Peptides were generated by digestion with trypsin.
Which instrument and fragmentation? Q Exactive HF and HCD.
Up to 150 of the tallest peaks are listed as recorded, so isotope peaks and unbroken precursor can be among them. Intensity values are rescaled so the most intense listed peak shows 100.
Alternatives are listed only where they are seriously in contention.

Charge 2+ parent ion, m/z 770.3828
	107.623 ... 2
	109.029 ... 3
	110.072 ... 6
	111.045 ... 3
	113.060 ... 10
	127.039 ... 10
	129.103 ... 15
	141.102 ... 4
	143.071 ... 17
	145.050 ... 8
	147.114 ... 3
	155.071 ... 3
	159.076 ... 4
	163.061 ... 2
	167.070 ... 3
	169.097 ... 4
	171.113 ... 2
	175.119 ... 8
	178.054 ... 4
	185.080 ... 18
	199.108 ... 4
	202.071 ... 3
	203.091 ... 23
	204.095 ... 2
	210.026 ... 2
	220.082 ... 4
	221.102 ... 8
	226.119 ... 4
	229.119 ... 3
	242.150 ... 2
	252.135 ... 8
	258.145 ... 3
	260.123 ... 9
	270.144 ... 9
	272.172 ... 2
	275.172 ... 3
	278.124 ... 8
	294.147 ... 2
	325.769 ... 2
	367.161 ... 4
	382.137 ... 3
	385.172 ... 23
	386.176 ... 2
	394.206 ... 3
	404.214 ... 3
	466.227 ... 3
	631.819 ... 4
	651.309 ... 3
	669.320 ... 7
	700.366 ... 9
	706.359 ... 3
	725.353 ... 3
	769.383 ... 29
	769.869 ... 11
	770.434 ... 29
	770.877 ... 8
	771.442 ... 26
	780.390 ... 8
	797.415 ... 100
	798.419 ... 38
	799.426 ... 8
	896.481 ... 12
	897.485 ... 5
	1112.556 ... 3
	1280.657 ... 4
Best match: SATPATDVPPAQEQK
Est. probability: 99%
Calculated monoisotopic mass: 1538.7577 Da
Precursor error: -4.3 ppm
Share of listed intensity explained: 48%
Cleavages seen: 9 of 14
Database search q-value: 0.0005
Fragment assignments: y1-H2O at 129.103, y1 at 147.114, b2 at 159.076, internal ATP-H2O at 252.135, y2-NH3 at 258.145, b3 at 260.123, internal ATP at 270.144, y2 at 275.172, internal PATD at 385.172, internal PATD isotope at 386.176, internal PPAQ at 394.206, y3 at 404.214, y12-H2O^2 at 631.819, internal PPAQEQ at 651.309, y6 at 700.366, b8-H2O at 725.353, y7-NH3 at 780.390, y7 at 797.415, y7 isotope at 798.419, y7 2nd isotope at 799.426, y8 at 896.481, y8 isotope at 897.485, y10 at 1112.556, y12 at 1280.657